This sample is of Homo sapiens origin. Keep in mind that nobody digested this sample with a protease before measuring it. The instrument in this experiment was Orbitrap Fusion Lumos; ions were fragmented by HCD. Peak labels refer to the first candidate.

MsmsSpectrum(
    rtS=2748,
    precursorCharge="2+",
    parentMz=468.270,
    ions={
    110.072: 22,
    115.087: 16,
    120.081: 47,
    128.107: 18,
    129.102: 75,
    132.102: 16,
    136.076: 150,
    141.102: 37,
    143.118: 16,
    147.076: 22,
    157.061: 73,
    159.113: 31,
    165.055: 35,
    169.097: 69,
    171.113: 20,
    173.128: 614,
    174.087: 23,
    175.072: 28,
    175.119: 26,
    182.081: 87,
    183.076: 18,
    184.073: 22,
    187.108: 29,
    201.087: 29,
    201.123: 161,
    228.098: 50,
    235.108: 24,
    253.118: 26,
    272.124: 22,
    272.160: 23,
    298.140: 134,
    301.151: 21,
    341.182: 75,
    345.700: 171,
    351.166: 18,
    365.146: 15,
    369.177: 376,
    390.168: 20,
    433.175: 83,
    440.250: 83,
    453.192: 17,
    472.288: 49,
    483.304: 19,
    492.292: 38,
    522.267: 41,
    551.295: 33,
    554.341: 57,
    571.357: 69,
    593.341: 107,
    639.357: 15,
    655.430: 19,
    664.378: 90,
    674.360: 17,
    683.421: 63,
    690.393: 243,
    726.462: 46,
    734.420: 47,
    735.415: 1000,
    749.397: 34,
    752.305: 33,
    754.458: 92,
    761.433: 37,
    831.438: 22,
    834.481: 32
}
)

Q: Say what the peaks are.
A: 182.081 y1 +Y | 253.118 y2 +A | 551.295 y5 +RAA | 664.378 y6 +L | 735.415 y7 +A | 834.481 y8 +V | 201.123 b2 +TV | 272.160 b3 +A | 683.421 b7 | 754.458 b8 +A | 235.108 y2-H2O | 173.128 a2 | 655.430 a7 | 726.462 a8 | 143.118 int. VA-CO | 171.113 int. VA | 136.076 Imm-Y

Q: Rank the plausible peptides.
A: TVALRAAAY, 99%
Probable second peptide in the scan: SSAPTARVF/2 at m/z 468.25, with 175.072 b2 | 492.292 y4 | 593.341 y5 | 690.393 y6 | 761.433 y7